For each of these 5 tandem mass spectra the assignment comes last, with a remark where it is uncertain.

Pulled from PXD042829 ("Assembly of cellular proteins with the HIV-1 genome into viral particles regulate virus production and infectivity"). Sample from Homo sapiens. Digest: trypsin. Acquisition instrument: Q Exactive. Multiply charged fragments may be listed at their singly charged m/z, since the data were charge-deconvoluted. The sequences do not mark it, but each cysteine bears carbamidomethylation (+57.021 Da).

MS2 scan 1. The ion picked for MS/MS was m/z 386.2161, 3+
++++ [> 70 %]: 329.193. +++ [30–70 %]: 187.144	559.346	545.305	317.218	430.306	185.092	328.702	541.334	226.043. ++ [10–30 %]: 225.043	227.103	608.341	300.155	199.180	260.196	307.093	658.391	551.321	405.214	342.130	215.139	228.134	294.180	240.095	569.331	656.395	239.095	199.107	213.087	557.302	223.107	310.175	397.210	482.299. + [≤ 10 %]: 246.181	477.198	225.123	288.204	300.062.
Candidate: none found

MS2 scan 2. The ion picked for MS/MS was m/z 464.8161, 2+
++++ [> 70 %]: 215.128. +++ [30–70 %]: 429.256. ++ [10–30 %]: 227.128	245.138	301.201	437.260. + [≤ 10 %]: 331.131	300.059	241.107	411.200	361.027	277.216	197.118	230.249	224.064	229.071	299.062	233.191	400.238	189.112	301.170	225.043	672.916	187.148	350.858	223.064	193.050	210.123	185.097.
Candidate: unidentified

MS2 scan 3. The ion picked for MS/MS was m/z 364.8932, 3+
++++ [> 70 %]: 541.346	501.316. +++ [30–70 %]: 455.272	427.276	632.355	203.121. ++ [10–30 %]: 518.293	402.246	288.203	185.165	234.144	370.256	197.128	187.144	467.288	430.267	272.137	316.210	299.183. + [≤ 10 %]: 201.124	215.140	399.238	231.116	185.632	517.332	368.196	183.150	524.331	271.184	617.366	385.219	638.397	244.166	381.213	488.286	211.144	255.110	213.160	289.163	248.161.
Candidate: unassigned

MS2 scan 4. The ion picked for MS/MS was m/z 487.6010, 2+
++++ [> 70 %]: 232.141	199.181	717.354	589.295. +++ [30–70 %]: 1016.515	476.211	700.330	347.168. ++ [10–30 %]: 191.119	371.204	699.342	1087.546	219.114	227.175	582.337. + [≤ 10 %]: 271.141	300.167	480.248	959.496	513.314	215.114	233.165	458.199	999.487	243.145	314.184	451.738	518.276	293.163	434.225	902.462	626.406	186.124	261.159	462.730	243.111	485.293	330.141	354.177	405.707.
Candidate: unknown

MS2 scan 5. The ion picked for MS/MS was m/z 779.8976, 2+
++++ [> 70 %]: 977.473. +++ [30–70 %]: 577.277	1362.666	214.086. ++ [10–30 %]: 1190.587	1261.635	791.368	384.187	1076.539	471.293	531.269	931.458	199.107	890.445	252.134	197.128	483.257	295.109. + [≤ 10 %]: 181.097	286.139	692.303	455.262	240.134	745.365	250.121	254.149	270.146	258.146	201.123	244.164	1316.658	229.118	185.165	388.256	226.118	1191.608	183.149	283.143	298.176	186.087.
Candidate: no peptide assigned